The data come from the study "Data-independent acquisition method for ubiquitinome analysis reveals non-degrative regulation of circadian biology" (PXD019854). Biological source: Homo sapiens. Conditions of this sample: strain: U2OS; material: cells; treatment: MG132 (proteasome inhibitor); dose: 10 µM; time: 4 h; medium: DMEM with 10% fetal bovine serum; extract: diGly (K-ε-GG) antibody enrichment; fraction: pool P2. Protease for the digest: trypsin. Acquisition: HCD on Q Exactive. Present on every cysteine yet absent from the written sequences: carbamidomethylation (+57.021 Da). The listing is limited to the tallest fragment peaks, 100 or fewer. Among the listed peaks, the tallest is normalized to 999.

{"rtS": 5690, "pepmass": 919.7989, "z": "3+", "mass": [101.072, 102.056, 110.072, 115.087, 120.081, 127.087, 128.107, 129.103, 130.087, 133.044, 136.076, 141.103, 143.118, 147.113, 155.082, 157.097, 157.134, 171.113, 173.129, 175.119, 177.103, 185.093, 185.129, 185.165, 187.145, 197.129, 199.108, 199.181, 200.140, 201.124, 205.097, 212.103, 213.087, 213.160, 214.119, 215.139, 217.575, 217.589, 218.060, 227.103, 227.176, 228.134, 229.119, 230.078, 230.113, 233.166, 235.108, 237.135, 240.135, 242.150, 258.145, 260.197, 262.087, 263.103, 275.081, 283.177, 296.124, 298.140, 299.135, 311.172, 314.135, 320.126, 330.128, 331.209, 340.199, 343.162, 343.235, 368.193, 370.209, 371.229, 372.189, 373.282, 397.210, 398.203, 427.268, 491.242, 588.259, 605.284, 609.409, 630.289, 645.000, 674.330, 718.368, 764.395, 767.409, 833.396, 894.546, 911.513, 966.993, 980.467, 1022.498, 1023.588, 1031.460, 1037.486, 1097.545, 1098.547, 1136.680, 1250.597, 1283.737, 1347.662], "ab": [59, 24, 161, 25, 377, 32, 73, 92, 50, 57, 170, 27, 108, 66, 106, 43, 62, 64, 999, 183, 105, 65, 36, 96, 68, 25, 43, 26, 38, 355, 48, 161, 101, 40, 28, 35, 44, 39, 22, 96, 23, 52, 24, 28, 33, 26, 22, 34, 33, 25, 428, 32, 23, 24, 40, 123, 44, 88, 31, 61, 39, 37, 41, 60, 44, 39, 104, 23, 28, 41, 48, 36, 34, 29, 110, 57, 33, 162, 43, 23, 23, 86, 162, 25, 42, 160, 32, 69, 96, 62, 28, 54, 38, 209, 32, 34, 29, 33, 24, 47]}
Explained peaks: 102.056 = Imm-E, 110.072 = Imm-H, 120.081 = Imm-F, 129.103 = y1-H2O, 130.087 = y1-NH3, 133.044 = Imm-C(cam), 147.113 = y1, 157.134 = a2, 185.129 = b2, 187.145 = y3²⁺, 260.197 = y2, 373.282 = y3, 427.268 = b3, 609.409 = y5, 894.546 = y8, 1023.588 = y9, 1136.680 = y10, 1283.737 = y11
Peptide candidates:
1. ALK(+114.04)ETEGGCPDTTFIEDAVHVLLK (confidence 90%)
Modifications: a diglycine remnant of ubiquitin on K3 | Elemental formula: C120H193N31O41S | Calculated monoisotopic mass: 2756.3691 Da | Error: +2.1 ppm | Share of listed intensity explained: 17% | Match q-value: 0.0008 | From protein: Ankyrin repeat and IBR domain-containing protein 1 (ANKIB1, Q9P2G1) | Location: 632-655 | Order taken from the database: A1-L2, E4-T13, D17-V19, H20-V21